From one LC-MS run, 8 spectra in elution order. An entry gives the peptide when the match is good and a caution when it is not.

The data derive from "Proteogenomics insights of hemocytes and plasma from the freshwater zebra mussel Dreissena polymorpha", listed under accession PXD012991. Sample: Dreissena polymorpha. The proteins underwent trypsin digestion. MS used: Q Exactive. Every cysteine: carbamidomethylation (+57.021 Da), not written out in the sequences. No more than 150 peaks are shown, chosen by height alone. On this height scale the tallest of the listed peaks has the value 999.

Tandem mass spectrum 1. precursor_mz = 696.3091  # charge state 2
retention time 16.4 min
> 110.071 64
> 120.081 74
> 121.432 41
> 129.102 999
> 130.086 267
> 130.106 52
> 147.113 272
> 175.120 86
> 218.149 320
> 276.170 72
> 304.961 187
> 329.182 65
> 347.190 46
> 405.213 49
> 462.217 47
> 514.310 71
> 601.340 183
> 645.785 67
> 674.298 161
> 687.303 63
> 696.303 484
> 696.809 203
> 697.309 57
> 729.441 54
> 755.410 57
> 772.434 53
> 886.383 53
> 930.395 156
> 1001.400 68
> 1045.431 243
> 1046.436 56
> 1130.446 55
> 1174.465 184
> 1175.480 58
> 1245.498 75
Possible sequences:
- TPMEREADDEAK (0.90)
Modifications: none | Organism: Dreissena polymorpha | Measured neutral mass: 1390.604 Da
Fragment assignments:
* 129.102 = y1-H2O
* 130.086 = y1-NH3
* 130.106 = y1-H2O 13C
* 147.113 = y1
* 218.149 = y2
* 329.182 = y3-H2O
* 347.190 = y3
* 462.217 = y4
* 645.785 = y11^2
* 687.303 = p-H2O^2
* 696.303 = p^2
* 696.809 = p^2 13C
* 697.309 = p^2 13C2
* 930.395 = b8
* 1045.431 = b9
* 1046.436 = b9 13C
* 1174.465 = b10
* 1245.498 = b11

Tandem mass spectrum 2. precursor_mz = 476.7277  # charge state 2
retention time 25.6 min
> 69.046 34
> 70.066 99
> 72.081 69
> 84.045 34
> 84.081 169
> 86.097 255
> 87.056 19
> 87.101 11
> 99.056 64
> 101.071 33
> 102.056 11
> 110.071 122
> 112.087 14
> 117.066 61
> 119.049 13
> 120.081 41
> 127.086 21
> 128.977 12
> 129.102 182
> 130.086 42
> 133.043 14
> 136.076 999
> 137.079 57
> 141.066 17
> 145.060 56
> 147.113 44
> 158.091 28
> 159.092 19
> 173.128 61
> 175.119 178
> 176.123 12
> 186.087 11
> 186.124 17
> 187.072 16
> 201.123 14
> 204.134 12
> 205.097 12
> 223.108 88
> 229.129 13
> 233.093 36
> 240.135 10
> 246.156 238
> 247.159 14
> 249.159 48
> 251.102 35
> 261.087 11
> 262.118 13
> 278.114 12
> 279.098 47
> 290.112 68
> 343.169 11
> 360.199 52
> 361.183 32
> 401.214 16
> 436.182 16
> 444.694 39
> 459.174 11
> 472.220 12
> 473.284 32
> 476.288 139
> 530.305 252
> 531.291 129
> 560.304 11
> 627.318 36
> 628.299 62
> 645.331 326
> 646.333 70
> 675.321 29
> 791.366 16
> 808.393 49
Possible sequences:
- KFDSDNAR (0.40)
- another sequence or form (0.60)
Measured neutral mass: 951.441 Da
Fragment assignments:
* 84.081 = immonium K-NH3
* 87.056 = immonium N
* 112.087 = immonium R-NH3
* 120.081 = immonium F
* 158.091 = y1-NH3
* 175.119 = y1
* 176.123 = y1 13C
* 229.129 = y2-NH3
* 246.156 = y2
* 247.159 = y2 13C
* 343.169 = y3-NH3
* 360.199 = y3

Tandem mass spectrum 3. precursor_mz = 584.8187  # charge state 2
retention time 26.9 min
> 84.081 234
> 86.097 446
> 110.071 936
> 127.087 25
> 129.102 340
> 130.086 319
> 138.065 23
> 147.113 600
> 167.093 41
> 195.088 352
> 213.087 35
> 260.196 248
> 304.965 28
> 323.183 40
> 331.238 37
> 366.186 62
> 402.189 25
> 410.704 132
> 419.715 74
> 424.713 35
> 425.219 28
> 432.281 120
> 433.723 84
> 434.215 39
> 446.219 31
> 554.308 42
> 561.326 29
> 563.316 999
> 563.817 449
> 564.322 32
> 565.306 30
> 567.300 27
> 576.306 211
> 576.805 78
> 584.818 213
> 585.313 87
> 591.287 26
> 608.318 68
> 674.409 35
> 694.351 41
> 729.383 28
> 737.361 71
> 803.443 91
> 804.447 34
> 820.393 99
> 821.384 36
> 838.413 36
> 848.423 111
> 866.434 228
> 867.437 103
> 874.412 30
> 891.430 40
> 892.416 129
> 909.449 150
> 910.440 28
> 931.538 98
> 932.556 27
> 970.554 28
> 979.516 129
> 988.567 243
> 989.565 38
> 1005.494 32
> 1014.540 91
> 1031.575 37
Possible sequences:
- YSRTTQTAIK (0.65)
- another sequence or form (0.35)
Measured neutral mass: 1167.623 Da
Fragment assignments:
* 84.081 = immonium K-NH3
* 86.097 = immonium L/I
* 129.102 = y1-H2O
* 130.086 = y1-NH3
* 147.113 = y1
* 260.196 = y2
* 331.238 = y3
* 410.704 = b7-H2O^2
* 419.715 = b7^2
* 432.281 = y4
* 446.219 = b8-H2O^2
* 576.306 = p-NH3^2
* 576.805 = p-NH3^2 13C
* 591.287 = b5-H2O
* 737.361 = b6
* 820.393 = b7-H2O
* 821.384 = b7-NH3
* 838.413 = b7
* 891.430 = b8-H2O
* 892.416 = b8-NH3
* 909.449 = b8
* 988.567 = y9-NH3
* 989.565 = y9-NH3 13C
* 1005.494 = b9-NH3

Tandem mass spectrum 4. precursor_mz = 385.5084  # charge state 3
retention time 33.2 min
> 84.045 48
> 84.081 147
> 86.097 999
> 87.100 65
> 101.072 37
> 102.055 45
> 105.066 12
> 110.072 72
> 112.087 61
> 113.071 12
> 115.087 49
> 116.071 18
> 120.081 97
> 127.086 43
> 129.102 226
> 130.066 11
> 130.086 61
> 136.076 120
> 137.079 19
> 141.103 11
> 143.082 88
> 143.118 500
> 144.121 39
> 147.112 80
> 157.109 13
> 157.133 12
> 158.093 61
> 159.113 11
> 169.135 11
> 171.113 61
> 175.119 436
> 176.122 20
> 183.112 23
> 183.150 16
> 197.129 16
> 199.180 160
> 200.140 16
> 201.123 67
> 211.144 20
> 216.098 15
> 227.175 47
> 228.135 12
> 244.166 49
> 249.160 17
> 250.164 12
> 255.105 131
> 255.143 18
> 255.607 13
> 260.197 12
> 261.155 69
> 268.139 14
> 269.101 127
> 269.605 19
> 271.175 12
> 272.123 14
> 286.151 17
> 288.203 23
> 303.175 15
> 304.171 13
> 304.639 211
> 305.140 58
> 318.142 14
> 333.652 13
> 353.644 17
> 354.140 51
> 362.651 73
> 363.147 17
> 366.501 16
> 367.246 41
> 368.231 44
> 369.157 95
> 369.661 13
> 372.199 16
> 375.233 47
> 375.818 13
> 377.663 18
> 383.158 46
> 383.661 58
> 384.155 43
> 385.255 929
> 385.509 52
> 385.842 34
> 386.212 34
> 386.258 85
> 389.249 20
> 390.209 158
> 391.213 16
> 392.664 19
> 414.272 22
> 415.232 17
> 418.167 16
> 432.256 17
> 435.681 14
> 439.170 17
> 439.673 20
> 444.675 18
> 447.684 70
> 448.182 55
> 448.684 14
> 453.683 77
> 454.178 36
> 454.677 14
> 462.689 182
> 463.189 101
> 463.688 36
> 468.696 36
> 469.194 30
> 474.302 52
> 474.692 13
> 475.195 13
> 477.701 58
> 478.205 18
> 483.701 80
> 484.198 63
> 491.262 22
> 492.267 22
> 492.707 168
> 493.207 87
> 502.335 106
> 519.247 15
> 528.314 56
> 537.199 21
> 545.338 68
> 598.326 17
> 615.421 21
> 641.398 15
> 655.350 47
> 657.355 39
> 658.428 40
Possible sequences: no peptide assigned
Measured neutral mass: 1153.503 Da

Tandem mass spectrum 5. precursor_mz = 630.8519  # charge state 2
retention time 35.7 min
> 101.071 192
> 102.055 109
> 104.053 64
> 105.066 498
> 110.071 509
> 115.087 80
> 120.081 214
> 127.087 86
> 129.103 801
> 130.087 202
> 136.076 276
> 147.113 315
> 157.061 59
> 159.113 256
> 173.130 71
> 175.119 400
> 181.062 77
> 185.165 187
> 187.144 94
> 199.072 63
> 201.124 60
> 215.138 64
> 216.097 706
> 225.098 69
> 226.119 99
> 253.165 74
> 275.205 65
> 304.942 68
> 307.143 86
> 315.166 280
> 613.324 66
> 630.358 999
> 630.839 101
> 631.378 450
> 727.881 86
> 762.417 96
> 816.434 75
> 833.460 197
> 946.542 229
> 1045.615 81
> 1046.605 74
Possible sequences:
- SQVLAMNIEKK (0.95)
Modifications: none | Organism: Dreissena polymorpha | Measured neutral mass: 1259.689 Da
Fragment assignments:
* 101.071 = immonium Q
* 102.055 = immonium E
* 104.053 = immonium M
* 129.103 = y1-H2O
* 130.087 = y1-NH3
* 147.113 = y1
* 199.072 = b2-NH3
* 216.097 = b2
* 275.205 = y2
* 315.166 = b3
* 762.417 = y6
* 816.434 = y7-NH3
* 833.460 = y7
* 946.542 = y8
* 1045.615 = y9

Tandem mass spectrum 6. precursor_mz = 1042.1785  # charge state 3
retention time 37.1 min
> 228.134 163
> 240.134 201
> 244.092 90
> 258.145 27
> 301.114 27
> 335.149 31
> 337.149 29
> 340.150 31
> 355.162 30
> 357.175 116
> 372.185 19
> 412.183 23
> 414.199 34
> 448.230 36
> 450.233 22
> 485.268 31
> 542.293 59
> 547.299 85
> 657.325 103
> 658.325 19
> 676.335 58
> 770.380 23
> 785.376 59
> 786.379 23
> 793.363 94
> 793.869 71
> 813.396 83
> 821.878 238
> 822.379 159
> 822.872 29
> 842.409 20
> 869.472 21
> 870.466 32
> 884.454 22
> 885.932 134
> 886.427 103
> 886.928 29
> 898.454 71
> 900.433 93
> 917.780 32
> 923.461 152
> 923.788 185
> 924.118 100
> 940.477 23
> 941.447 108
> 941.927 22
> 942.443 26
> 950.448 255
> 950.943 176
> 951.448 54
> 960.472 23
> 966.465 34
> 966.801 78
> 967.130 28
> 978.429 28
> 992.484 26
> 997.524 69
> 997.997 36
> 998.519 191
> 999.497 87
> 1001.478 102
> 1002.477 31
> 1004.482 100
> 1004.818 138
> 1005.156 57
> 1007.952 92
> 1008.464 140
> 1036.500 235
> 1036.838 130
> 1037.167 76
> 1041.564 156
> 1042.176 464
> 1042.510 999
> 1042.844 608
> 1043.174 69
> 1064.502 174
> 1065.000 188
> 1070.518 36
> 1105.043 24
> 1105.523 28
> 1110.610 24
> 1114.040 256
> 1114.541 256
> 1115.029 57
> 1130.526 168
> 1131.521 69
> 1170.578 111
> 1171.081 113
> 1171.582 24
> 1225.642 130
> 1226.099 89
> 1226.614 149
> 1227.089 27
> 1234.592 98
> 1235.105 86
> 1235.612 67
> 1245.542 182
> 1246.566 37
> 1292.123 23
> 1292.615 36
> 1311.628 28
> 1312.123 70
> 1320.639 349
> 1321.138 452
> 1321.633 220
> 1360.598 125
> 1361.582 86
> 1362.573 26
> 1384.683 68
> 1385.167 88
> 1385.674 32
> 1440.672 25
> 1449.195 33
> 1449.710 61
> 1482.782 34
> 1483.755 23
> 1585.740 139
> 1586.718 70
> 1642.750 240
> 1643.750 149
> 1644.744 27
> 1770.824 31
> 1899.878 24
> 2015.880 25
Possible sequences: no peptide assigned
Measured neutral mass: 3123.514 Da

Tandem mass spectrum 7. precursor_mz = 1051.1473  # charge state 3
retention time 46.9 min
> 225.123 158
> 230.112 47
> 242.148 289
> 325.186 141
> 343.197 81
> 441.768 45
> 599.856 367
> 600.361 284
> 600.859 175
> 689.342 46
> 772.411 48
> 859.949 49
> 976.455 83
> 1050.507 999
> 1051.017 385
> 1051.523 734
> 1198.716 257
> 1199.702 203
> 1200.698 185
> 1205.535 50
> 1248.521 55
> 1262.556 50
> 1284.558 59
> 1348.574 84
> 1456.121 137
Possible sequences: not identified
Measured neutral mass: 3150.420 Da

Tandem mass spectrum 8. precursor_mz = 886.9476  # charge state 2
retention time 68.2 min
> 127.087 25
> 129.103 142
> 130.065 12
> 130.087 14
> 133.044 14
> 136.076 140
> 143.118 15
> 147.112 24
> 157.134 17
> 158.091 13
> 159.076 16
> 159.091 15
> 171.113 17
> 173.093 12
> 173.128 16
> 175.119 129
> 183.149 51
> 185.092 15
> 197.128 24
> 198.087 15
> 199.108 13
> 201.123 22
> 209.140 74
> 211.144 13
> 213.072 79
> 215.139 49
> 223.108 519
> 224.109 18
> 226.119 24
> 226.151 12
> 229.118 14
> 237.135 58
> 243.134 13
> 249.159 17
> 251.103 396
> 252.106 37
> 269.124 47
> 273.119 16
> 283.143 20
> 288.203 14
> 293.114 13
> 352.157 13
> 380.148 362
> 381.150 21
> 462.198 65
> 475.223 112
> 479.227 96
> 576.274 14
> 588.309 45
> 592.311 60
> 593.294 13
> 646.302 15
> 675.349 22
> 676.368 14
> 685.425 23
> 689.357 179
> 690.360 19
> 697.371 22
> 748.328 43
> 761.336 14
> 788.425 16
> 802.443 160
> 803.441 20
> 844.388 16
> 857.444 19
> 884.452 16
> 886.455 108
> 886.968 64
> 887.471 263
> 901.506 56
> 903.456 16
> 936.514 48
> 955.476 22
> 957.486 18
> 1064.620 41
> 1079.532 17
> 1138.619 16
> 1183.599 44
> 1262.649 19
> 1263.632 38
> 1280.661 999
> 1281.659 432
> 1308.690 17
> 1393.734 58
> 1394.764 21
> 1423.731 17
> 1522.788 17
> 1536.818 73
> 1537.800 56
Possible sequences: unidentified
Measured neutral mass: 1771.881 Da